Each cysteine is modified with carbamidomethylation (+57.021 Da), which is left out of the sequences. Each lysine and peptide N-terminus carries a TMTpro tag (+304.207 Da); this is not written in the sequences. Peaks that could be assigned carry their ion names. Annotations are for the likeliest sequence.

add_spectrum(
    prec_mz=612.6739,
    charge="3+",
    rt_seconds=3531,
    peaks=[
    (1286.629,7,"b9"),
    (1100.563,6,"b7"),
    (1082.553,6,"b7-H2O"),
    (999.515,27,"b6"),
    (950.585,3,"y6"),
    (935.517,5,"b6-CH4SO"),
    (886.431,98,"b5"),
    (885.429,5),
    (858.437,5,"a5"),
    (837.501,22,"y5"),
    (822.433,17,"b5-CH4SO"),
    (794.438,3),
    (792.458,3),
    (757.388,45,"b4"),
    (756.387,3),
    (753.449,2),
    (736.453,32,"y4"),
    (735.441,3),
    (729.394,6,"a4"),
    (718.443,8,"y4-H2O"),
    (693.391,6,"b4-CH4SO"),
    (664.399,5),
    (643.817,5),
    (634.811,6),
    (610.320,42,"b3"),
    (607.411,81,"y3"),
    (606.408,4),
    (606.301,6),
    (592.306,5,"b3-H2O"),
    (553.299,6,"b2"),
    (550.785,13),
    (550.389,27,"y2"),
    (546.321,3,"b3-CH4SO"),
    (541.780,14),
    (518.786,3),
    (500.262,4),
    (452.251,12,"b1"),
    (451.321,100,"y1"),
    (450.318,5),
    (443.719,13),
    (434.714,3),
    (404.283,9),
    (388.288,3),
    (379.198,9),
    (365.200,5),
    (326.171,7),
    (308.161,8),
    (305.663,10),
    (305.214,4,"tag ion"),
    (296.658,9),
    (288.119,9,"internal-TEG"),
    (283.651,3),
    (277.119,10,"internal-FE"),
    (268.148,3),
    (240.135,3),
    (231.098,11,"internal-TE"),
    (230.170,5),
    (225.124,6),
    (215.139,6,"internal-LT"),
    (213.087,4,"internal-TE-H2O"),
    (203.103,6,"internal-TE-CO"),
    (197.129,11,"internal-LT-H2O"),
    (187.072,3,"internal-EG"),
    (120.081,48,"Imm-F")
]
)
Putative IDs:
- M(ox)TGFELTEGVK - 99%
Mods: oxidation on M1
Molecular formula: C69[13C]14H136N14[15N]4O25S
Theoretical neutral mass: 1834.9996 Da
Matched intensity: 79%
Cleavages seen: 10 of 10
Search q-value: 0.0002
Organism: Homo sapiens
Residues whose order the peaks leave open: none

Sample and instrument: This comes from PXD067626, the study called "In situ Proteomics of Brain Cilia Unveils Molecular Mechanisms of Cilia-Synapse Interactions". Source organism: Mus musculus. Conditions of this sample: extract: streptavidin-enriched biotinylated proteins; fraction: fraction 6. Digestion was done with trypsin. The peptide ions were fragmented by HCD.